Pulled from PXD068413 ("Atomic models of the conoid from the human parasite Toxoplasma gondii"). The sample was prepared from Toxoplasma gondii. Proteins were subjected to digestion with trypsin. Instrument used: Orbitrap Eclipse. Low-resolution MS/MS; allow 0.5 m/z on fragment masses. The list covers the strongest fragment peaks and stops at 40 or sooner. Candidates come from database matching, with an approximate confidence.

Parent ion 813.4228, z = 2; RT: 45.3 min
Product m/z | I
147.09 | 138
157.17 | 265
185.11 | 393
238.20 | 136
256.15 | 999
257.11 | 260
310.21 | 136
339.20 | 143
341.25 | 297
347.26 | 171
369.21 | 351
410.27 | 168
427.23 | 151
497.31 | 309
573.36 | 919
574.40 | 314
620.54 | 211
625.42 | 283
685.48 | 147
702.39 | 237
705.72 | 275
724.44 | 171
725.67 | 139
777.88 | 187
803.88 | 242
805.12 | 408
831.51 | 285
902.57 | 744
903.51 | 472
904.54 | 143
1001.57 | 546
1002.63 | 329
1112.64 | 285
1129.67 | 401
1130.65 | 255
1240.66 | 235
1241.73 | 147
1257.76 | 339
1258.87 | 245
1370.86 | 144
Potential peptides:
1. SPALQQVAEEPETVK	0.99
Modified residues: none
Formula: C70H116N18O26
Theoretical neutral mass: 1624.8308 Da
Error: +0.1 ppm
Matched intensity: 81%
Bonds covered: 11 of 14
Taxon: Toxoplasma gondii
Stretches of unproven order: S1-P2, P11-E12, T13-V14
Fragment annotation: y_1 at 147.09, a_2 at 157.17, b_2 at 185.11, b_3-18 at 238.20, b_3 at 256.15, a_4 at 341.25, y_3 at 347.26, b_4 at 369.21, b_5 at 497.31, y_5 at 573.36, y_5+i at 574.40, y_11-18^2 at 620.54, b_6 at 625.42, y_6-17 at 685.48, y_6 at 702.39, b_7 at 724.44, y_7 at 831.51, y_8 at 902.57, y_8+i at 903.51, y_9 at 1001.57, y_9+i at 1002.63, y_10-17 at 1112.64, y_10 at 1129.67, y_10+i at 1130.65, y_11-17 at 1240.66, y_11-17+i at 1241.73, y_11 at 1257.76, y_11+i at 1258.87, y_12 at 1370.86